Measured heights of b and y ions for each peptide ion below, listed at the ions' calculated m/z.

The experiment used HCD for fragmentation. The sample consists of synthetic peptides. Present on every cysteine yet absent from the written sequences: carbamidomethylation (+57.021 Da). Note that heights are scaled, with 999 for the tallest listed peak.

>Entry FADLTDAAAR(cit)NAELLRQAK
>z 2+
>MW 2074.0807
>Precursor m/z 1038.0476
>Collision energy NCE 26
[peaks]
334.140(270) = b3
346.208(120) = y3
447.224(90) = b4
502.310(549) = y4
548.271(240) = b5
615.394(250) = y5
663.298(400) = b6
706.902(749) = y13²⁺
728.478(320) = y6
734.336(350) = b7
764.416(150) = y14²⁺
805.373(430) = b8
814.939(340) = y15²⁺
857.520(110) = y7
871.481(759) = y16²⁺
876.410(340) = b9
928.557(240) = y8
928.995(450) = y17²⁺
964.995(410) = b18²⁺
1042.600(999) = y9
1199.686(360) = y10
1270.723(450) = y11
1341.760(270) = y12
1412.797(370) = y13
1527.824(100) = y14

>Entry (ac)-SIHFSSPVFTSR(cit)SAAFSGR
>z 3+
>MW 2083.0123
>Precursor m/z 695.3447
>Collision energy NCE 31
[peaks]
175.119(40) = y1
319.172(30) = y3
380.193(80) = b3
399.693(30) = b7²⁺
466.241(130) = y4
522.761(20) = b9²⁺
527.261(40) = b4
537.278(150) = y5
573.285(40) = b10²⁺
608.315(160) = y6
614.293(30) = b5
695.347(999) = y7
701.325(130) = b6
897.446(320) = b8
939.464(40) = y9
1044.515(80) = b9

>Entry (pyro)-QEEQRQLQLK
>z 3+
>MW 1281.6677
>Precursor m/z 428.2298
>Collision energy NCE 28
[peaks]
147.113(270) = y1
241.082(90) = b2
260.197(100) = y2
388.255(30) = y3
391.675(120) = b6²⁺
448.217(270) = b7²⁺
501.340(30) = y4
512.246(999) = b8²⁺
568.788(140) = b9²⁺
654.284(20) = b5
895.427(70) = b7
1023.485(80) = b8

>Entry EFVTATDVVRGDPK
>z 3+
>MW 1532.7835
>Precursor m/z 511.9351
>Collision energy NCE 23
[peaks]
147.113(30) = y1
244.166(999) = y2
277.118(160) = b2
376.187(40) = b3
385.730(10) = y7²⁺
443.243(20) = y8²⁺
477.234(10) = b4
493.767(130) = y9²⁺
529.285(290) = y10²⁺
579.809(809) = y11²⁺
629.344(300) = y12²⁺
645.820(20) = b12²⁺
702.878(20) = y13²⁺

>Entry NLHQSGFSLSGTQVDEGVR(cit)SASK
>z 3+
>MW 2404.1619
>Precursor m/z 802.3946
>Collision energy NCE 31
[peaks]
147.113(90) = y1
234.145(190) = y2
305.182(90) = y3
365.193(120) = b3
392.214(779) = y4
493.252(120) = b4
536.265(120) = b10²⁺
549.299(190) = y5
637.305(330) = b6
705.389(190) = y7
728.863(130) = b14²⁺
784.374(430) = b7
834.432(170) = y8
871.406(410) = b8
949.458(999) = y9
984.490(340) = b9
1048.527(599) = y10
1071.522(320) = b10
1176.585(320) = y11
1357.650(180) = b13